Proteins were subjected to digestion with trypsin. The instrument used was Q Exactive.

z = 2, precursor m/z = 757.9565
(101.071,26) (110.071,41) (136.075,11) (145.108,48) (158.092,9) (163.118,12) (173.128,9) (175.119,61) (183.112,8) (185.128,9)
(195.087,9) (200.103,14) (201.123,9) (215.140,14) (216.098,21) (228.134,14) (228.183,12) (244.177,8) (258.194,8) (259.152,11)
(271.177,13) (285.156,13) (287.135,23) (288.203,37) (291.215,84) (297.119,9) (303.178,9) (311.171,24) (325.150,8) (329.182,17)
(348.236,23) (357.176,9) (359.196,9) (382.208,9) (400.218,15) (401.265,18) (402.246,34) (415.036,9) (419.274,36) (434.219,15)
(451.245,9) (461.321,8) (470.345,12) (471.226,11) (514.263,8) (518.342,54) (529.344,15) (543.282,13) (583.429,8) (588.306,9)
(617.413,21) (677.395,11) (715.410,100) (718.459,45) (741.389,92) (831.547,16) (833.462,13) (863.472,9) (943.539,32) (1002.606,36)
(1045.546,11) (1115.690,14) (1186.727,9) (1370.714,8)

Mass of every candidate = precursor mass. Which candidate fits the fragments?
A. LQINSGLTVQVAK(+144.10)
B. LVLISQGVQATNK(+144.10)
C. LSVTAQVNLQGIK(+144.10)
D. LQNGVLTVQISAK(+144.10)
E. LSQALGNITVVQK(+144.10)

Option: E; peptide: LSQALGNITVVQK(+144.10). Number of matched b and y ions: 2 for A, 1 for B, 3 for C, 1 for D and 12 for E.

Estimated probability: 0.99
Annotated peaks: 291.215 y1, 518.342 y3, 145.108 cleaved tag, 718.459 y5, 419.274 y2, 1002.606 y8, 402.246 y2-NH3, 101.071 immonium Q, 311.171 b3-H2O, 287.135 int(SQA), 617.413 y4, 401.265 y2-H2O, 329.182 b3, 831.547 y6, 400.218 b4, 1115.690 y9, 285.156 int(LGN), 1186.727 y10, 382.208 b4-H2O, 201.123 b2, 173.128 a2, 183.112 b2-H2O